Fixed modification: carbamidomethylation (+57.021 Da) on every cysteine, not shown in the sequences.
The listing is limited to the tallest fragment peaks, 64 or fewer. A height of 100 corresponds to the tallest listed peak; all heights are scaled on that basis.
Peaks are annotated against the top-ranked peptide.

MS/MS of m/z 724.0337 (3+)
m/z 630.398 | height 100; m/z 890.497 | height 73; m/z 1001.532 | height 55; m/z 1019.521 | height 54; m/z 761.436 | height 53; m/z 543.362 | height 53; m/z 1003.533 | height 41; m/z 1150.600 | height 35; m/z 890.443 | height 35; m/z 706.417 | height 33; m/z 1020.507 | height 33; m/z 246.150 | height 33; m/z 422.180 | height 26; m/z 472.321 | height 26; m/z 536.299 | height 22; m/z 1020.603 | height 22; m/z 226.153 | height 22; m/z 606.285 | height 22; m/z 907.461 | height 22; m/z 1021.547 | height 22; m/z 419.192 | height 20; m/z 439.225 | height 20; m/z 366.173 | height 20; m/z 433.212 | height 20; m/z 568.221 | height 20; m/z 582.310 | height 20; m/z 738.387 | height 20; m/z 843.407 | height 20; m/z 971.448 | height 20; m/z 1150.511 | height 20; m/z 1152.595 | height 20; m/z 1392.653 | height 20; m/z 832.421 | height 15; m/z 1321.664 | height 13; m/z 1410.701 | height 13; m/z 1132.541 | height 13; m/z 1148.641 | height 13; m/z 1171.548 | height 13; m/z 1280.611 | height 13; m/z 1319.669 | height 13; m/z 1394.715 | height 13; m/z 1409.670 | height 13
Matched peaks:
ion	m/z
y4+	472.321
y5+ +A	543.362
y6+ +S	630.398
y7+ +M	761.436
y9+ +EE	1019.521
b5+	439.225
b11+	907.461
b14+ +LME	1280.611
b15+ +E	1409.670
y10-H2O+	1132.541
b10-H2O+	832.421
b11-NH3+	890.443
b12-NH3+	1003.533
b15-NH3+	1392.653
Candidates:
1. GNGPLPLGGSGLMEEMSALLAR, 90%
Modified residues: none | Formula: C92H156N26O30S2 | Precursor mass error: -6.0 ppm | Share of listed intensity explained: 41% | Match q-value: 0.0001 | Protein's organism: Homo sapiens | Measured neutral mass: 2169.079 Da

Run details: Biological source: Homo sapiens. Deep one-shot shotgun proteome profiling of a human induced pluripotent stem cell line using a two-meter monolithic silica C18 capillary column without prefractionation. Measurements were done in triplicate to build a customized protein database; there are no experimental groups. Recorded for this sample: strain: induced pluripotent stem cell line 606A1, passage 46; material: cell lysate. Proteins were digested with trypsin. Note that the instrument was TripleTOF 5600.